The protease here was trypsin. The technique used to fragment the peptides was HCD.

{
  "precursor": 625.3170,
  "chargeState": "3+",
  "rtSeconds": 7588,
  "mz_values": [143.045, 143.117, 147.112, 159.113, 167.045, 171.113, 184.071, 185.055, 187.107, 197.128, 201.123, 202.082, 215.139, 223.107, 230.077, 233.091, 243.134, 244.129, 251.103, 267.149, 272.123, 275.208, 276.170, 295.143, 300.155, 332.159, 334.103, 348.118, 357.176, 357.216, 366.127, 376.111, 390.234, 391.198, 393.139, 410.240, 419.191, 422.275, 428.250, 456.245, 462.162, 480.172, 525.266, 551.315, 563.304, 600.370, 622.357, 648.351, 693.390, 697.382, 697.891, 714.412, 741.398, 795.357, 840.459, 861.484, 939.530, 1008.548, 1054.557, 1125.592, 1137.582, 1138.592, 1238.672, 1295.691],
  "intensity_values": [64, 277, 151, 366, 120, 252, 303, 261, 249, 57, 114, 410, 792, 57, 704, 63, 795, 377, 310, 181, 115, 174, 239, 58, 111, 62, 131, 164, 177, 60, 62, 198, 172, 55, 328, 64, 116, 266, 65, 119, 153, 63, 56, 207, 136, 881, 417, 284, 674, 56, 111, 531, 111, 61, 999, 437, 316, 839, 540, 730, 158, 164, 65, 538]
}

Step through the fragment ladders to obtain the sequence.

Precursor m/z 625.3170, charge 3+, neutral mass 1872.929 Da.

y ladder (C-terminus first), start = water + proton (19.018):
y1 147.112: +128.094 = K
y2 275.208: +128.096 = K
y3 422.275: +147.067 = F
y4 551.315: +129.040 = E
y5 622.357: +71.042 = A
y6 693.390: +71.033 = A
y7 840.459: +147.069 = F
y8 939.530: +99.071 = V
y9 1054.557: +115.027 = D
y10 1125.592: +71.035 = A
y11 1238.672: +113.080 = L/I
y12 1295.691: +57.019 = G
Gap between the last y ion and the whole peptide (MH+): 578.25 = an unresolved gap

b series | from N-terminus | start H+ (1.007):
b2 230.077: +229.070 = a gap that may be D + N (this step gives no order)
b3 393.139: +163.062 = Y
b4 480.172: +87.033 = S

Given the precursor mass, the b ion at 480.172 and the y ion at 1295.691 break bonds that are 99.08 apart: V

What the steps support is [229.070]YSVGLADVFAAEFKK; they leave the rest open. L is written for L/I.

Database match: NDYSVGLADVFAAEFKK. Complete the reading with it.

229.070: ND, 229.070 by calculation
Its calculated mass is 1872.926 Da, and the precursor gives 1872.929.

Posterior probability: 0.99
Assignments:
147.112  y1
275.208  y2
422.275  y3
551.315  y4
622.357  y5
693.390  y6
840.459  y7
939.530  y8
1054.557  y9
1125.592  y10
563.304  y10 2+
1238.672  y11
1295.691  y12
648.351  y12 2+
697.891  y13 2+
741.398  y14 2+
230.077  b2
393.139  b3
480.172  b4
376.111  b3-NH3
462.162  b4-H2O
202.082  a2
143.117  int(GL-CO)
159.113  int(SV-CO)
171.113  int(GL)
187.107  int(SV)
223.107  int(YS-CO)
233.091  int(YS-H2O)
244.129  int(SVG)
251.103  int(YS)
272.123  int(AAE)
276.170  int(FK)
300.155  int(LAD)
348.118  int(DYS-H2O)
357.176  int(GLAD)
366.127  int(DYS)
419.191  int(FAAE)